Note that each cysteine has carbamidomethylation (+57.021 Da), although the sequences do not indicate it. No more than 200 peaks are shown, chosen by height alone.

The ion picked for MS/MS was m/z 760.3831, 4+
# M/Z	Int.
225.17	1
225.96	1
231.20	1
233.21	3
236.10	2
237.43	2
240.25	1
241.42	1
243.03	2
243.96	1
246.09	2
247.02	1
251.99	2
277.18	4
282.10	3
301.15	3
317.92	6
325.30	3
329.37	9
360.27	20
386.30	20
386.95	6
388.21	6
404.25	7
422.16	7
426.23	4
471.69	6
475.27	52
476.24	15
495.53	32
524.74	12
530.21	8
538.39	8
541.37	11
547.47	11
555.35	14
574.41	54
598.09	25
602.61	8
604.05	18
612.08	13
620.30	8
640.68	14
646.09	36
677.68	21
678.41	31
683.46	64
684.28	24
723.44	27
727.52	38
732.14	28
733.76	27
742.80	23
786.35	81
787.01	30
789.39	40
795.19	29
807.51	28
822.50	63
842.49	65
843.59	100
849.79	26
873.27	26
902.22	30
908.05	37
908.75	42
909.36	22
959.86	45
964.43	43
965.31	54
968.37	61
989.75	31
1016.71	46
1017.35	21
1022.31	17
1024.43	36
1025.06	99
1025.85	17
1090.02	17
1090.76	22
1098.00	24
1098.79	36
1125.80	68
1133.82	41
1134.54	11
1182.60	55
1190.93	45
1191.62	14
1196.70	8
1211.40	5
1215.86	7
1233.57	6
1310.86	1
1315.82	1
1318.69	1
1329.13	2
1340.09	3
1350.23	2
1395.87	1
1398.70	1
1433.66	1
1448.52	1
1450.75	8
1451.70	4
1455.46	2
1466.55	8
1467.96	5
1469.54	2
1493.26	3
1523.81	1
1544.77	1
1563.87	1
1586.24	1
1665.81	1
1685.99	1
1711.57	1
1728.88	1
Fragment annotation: 360.27: y3 | 475.27: y4 | 574.41: y5 | 789.39: y7 | 795.19: y14^2 | 612.08: y16^3 | 547.47: b8^2 | 604.05: b9^2 | 1450.75: b11 | 1563.87: b12 | 598.09: b14^3 | 959.86: b15^2 | 640.68: b15^3 | 1016.71: b16^2 | 678.41: b16^3 | 1090.02: b17^2 | 1125.80: b18^2 | 1182.60: b19^2 | 822.50: b20^3 | 1340.09: b22^2 | 908.05: y23^3 or y16-H2O^2 | 476.24: y4 13C | 1451.70: b11 13C
Call: DW[Oxidation]SHYFKIIEDLRAQIFANTVDNAR
How sure: tentative
Not ruled out: DWSH[Oxidation]YFKIIEDLRAQIFANTVDNAR - speculative
The doubt is over which residue is modified.
Measured neutral mass: 3037.503 Da

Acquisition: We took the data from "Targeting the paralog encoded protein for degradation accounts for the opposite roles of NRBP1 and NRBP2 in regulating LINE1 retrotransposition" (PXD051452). The analysed material came from Homo sapiens. Digested with trypsin. Fragments were measured at unit resolution, so match them within 0.5 m/z.